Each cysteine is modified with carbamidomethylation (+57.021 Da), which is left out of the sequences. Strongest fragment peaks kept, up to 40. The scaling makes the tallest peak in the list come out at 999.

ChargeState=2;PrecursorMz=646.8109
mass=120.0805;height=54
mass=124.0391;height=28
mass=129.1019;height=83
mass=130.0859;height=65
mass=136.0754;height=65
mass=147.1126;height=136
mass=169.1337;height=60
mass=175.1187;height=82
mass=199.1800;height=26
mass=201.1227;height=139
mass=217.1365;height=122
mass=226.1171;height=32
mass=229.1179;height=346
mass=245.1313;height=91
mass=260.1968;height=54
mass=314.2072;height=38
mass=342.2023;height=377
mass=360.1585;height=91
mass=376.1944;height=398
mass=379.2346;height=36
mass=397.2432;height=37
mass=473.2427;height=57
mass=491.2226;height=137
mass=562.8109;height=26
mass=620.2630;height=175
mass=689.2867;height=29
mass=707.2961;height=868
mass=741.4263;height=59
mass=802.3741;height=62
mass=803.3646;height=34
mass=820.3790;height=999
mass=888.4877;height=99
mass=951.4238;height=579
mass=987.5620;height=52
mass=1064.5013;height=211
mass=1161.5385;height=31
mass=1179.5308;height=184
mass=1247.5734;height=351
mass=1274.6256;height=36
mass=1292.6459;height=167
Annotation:
147.1126 → y1
951.4238 → y9
1064.5013 → y10
1179.5308 → y11
229.1179 → b2
342.2023 → b3
129.1019 → y1-H2O
130.0859 → y1-NH3
201.1227 → a2
314.2072 → a3
226.1171 → internal PAG
Suggested sequence: IDIPAGANLENK plus a calcium ion in place of two protons (+37.947 Da), site not determined
Probability: 40%
Precursor neutral mass: 1291.607 Da

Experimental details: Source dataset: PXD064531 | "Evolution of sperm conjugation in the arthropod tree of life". Proteins were subjected to digestion with trypsin. Measured on Orbitrap Fusion Lumos.